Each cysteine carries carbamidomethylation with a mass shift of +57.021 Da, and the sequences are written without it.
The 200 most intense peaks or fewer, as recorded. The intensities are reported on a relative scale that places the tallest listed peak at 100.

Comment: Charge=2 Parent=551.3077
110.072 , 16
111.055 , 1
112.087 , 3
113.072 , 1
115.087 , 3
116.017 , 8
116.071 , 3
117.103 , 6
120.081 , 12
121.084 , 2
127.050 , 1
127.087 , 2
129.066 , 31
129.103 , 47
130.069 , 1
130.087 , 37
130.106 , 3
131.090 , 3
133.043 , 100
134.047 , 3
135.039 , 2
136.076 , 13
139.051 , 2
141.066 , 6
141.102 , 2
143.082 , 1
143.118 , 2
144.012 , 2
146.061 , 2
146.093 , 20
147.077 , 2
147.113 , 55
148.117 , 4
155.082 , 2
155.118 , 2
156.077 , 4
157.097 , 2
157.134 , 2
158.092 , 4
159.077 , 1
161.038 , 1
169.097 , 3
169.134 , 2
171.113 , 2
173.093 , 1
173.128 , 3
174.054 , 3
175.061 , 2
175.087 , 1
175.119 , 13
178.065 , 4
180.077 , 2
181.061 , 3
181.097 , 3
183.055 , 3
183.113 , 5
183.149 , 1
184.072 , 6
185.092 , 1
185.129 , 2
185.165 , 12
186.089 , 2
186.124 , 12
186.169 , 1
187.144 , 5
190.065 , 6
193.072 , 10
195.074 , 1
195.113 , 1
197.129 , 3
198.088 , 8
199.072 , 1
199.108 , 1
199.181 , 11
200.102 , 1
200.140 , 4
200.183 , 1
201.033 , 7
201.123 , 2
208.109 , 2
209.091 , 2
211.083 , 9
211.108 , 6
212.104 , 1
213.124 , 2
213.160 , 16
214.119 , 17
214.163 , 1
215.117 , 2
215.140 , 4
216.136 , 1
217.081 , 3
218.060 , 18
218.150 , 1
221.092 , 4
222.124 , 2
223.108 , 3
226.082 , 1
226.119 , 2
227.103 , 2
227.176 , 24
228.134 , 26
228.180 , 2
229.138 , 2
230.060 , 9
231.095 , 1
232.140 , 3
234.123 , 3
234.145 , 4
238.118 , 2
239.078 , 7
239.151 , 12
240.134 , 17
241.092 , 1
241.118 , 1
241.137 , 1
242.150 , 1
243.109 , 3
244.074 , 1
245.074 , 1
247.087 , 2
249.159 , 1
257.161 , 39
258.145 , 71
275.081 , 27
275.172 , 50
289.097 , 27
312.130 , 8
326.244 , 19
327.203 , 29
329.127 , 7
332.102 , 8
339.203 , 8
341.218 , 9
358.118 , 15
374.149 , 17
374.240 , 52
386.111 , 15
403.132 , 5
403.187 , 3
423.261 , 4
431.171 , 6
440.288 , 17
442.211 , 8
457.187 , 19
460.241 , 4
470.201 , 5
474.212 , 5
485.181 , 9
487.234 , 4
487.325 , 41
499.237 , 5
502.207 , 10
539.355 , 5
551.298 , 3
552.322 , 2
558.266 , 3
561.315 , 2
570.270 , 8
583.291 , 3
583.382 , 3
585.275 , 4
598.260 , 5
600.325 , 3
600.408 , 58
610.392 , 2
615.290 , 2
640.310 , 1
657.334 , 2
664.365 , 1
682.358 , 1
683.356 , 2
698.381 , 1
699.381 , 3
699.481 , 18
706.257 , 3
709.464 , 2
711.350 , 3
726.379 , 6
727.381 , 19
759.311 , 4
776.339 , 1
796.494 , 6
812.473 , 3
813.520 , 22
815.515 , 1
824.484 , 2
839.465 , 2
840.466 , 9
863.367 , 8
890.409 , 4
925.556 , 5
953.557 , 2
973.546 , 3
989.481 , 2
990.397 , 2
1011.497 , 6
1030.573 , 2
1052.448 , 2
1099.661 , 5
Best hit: AGCNVLLVQK, 99%
Modifications: only the fixed ones; Elemental formula: C47H84N14O14S; Calculated mass: 1100.6012 Da; Precursor error: -0.3 ppm; Intensity explained: 53%; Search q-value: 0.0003; Neutral mass: 1100.601 Da; Order not shown by the fragments: none
Assigned peaks: b2-H2O (111.055); b2 (129.066); y1-H2O (129.103); b2+i (130.069); y1-NH3 (130.087); y1-H2O+i (130.106); y1-NH3+i (131.090); C(cam) immonium (133.043); C(cam) immonium+i (134.047); y1 (147.113); y1+i (148.117); y2-H2O (257.161); y2-NH3 (258.145); y2 (275.172); b3 (289.097); internal VLL (326.244); internal NVL (327.203); internal GCN (332.102); internal LVQ (341.218); internal CNV (374.149); y3 (374.240); b4-NH3 (386.111); internal GCNV (431.171); internal NVLL (440.288); a5 (474.212); b5-NH3 (485.181); internal CNVL (487.234); y4 (487.325); b5 (502.207); y5-NH3 (583.382); b6-NH3 (598.260); y5 (600.408); b6 (615.290); y6 (699.481); b7-NH3 (711.350); y7-NH3 (796.494); y7 (813.520); y8 (973.546); y9 (1030.573)

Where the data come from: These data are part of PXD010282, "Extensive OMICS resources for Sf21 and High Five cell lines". The study's record names Spodoptera frugiperda and Trichoplusia ni. Experimental condition: strain: Sf21; material: cells; extract: tryptic peptides, high pH reversed-phase prefractionated; method: MaxQuant Andromeda peak list, HCD FTMS. The protease used was trypsin. Charge deconvolution was applied to those fragments whose charge was readable.